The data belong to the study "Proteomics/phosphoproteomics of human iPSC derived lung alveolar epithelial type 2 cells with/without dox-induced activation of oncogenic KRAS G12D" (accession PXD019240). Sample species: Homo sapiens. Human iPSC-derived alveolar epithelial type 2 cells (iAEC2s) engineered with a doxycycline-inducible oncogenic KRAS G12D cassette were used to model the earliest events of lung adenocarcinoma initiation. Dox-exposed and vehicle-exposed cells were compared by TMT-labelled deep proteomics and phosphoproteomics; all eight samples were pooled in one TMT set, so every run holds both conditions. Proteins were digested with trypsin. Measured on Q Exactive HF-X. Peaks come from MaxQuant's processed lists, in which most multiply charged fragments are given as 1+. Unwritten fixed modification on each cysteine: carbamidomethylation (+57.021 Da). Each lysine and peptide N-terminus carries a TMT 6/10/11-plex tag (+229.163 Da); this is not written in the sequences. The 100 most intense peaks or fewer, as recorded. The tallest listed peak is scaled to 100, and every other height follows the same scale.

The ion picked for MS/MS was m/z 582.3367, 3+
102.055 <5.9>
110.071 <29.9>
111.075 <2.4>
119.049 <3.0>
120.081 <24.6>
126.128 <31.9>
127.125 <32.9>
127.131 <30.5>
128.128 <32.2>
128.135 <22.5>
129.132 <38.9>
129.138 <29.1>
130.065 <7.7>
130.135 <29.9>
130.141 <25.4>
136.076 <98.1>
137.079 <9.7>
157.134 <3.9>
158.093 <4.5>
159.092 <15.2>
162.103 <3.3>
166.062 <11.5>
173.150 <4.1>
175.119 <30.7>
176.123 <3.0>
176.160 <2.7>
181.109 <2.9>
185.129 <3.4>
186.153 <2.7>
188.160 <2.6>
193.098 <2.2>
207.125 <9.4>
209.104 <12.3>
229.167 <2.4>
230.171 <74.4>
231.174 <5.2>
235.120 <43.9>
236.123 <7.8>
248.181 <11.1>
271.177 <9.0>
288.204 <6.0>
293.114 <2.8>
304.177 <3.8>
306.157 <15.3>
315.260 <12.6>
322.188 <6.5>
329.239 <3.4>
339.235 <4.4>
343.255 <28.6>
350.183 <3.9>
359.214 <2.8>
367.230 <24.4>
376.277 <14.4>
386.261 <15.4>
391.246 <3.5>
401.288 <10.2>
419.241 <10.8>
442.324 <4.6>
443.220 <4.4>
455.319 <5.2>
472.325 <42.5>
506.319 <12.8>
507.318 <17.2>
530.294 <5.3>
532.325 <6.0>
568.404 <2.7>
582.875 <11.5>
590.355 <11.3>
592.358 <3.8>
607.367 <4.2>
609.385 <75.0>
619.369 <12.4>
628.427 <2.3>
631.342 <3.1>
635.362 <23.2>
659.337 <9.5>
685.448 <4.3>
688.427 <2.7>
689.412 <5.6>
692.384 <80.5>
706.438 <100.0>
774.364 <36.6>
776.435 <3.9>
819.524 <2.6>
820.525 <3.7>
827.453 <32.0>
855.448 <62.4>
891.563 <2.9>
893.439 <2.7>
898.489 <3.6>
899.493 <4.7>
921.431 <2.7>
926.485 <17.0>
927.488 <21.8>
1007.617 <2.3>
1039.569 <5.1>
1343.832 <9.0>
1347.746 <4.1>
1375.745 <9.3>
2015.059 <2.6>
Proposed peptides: {"IYEGYALPHAILR": "firm"}
Modified residues: only the fixed ones; Elemental formula: C80[13C]4H130N19[15N]O20; Calculated monoisotopic mass: 1743.9875 Da; Mass error: +0.5 ppm; Share of listed intensity explained: 76%; Cleavages seen: 12 of 12; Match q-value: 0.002; Termini: one end was not made by the enzyme; Order not shown by the fragments: none
Assignments:
* 175.119 = y1
* 288.204 = y2
* 401.288 = y3
* 472.325 = y4
* 609.385 = y5
* 706.438 = y6
* 819.524 = y7
* 343.255 = b1
* 506.319 = b2
* 635.362 = b3
* 692.384 = b4
* 855.448 = b5
* 926.485 = b6
* 1039.569 = b7
* 158.093 = y1-NH3
* 271.177 = y2-NH3
* 592.358 = y5-NH3
* 689.412 = y6-NH3
* 315.260 = a1
* 607.367 = a3
* 827.453 = a5
* 898.489 = a6
* 157.134 = int. AL-CO
* 181.109 = int. HA-CO
* 185.129 = int. AL
* 207.125 = int. PH-CO
* 209.104 = int. HA
* 235.120 = int. PH
* 293.114 = int. YE
* 306.157 = int. PHA
* 322.188 = int. HAI
* 419.241 = int. ALPH
* 532.325 = int. PHAIL
* 102.055 = E immonium
* 110.071 = H immonium
* 136.076 = Y immonium
* 230.171 = tag ion
* 126.128 = tag reporter
* 127.125 = tag reporter
* 127.131 = tag reporter
* 128.128 = tag reporter
* 128.135 = tag reporter
* 129.132 = tag reporter
* 129.138 = tag reporter
* 130.135 = tag reporter
* 130.141 = tag reporter
* 111.075 = H immonium isotope
* 137.079 = Y immonium isotope
* 176.123 = y1 isotope
* 231.174 = tag ion isotope
* 236.123 = int. PH isotope